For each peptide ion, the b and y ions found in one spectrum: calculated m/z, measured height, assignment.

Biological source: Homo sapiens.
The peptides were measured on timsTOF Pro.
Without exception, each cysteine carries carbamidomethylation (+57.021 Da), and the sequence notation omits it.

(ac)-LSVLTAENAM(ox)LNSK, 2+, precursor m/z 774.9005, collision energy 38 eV
moz 243.134 | height 1.00 | annotation b2
moz 342.202 | height 0.45 | annotation b3
moz 348.188 | height 0.44 | annotation y3
moz 455.286 | height 0.47 | annotation b4
moz 556.334 | height 0.83 | annotation b5
moz 679.344 | height 0.39 | annotation y6
moz 993.467 | height 0.79 | annotation y9
moz 1094.515 | height 0.97 | annotation y10
moz 1207.599 | height 0.72 | annotation y11
moz 1306.667 | height 0.29 | annotation y12
moz 1402.688 | height 0.08 | annotation b13

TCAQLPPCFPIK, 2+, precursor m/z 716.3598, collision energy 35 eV
moz 333.123 | height 0.46 | annotation b3
moz 461.181 | height 0.48 | annotation b4
moz 504.318 | height 0.30 | annotation y4
moz 574.265 | height 0.95 | annotation b5
moz 761.401 | height 0.34 | annotation y6
moz 858.454 | height 1.00 | annotation y7
moz 971.538 | height 0.27 | annotation y8
moz 1075.470 | height 0.26 | annotation b9
moz 1099.597 | height 0.15 | annotation y9
moz 1170.634 | height 0.29 | annotation y10
moz 1172.523 | height 0.30 | annotation b10

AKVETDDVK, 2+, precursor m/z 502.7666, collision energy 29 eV
moz 246.181 | height 0.31 | annotation y2
moz 299.208 | height 0.99 | annotation b3
moz 428.250 | height 0.48 | annotation b4
moz 577.283 | height 0.45 | annotation y5
moz 644.325 | height 0.28 | annotation b6
moz 706.325 | height 0.47 | annotation y6
moz 759.352 | height 0.66 | annotation b7
moz 805.394 | height 1.00 | annotation y7
moz 858.420 | height 0.22 | annotation b8

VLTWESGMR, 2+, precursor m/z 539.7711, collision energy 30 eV
moz 314.207 | height 0.33 | annotation b3
moz 450.213 | height 0.52 | annotation y4
moz 579.255 | height 0.75 | annotation y5
moz 765.335 | height 0.42 | annotation y6
moz 866.383 | height 1.00 | annotation y7
moz 979.467 | height 0.23 | annotation y8

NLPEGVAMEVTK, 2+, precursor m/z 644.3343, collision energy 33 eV
moz 228.134 | height 0.72 | annotation b2
moz 325.187 | height 0.71 | annotation b3
moz 347.229 | height 0.90 | annotation y3
moz 454.230 | height 0.83 | annotation b4
moz 476.271 | height 0.30 | annotation y4
moz 607.312 | height 0.45 | annotation y5
moz 678.349 | height 0.62 | annotation y6
moz 777.417 | height 0.72 | annotation y7
moz 812.397 | height 0.06 | annotation b8
moz 834.439 | height 1.00 | annotation y8
moz 963.482 | height 0.38 | annotation y9
moz 1060.534 | height 0.85 | annotation y10

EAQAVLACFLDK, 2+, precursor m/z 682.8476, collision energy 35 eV
moz 499.251 | height 0.87 | annotation b5
moz 682.323 | height 0.54 | annotation y5
moz 683.372 | height 0.92 | annotation b7
moz 753.360 | height 0.81 | annotation y6
moz 866.444 | height 0.76 | annotation y7
moz 965.512 | height 1.00 | annotation y8
moz 1036.550 | height 0.61 | annotation y9
moz 1103.555 | height 0.57 | annotation b10